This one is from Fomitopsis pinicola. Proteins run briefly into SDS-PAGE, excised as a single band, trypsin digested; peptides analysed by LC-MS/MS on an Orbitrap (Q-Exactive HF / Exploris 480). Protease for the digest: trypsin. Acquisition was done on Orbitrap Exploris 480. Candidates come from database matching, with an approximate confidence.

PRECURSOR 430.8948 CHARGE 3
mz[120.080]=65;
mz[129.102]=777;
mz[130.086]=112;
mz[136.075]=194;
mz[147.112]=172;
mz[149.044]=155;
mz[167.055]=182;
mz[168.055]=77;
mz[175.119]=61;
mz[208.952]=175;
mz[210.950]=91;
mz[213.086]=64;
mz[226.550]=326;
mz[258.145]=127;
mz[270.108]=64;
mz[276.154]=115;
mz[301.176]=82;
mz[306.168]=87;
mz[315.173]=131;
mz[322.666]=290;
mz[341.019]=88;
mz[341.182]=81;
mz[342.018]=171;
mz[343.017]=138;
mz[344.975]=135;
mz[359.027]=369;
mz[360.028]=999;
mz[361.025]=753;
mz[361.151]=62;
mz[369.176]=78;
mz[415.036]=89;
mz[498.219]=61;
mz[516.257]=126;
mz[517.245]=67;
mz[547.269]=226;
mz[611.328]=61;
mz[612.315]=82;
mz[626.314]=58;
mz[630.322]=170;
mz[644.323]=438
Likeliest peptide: QGGYKLPDGVEK - probable, 90%
Molecular formula: C57H91N15O19; Calculated mass: 1289.6616 Da; Precursor error: +0.8 ppm; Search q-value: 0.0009; Neutral mass: 1289.663 Da; Order not fixed by the main ion series: Q1-L6, D8-V10
Fragment annotation:
- 129.102: y1-18
- 130.086: y1-17
- 136.075: Y immonium
- 147.112: y1
- 258.145: y2-18
- 270.108: internal PDG
- 276.154: y2
- 315.173: b6-18^2
- 322.666: y6^2
- 369.176: internal PDGV
- 498.219: internal PDGVE
- 516.257: b5-18
- 547.269: y5
- 626.314: y6-18
- 630.322: b6-17
- 644.323: y6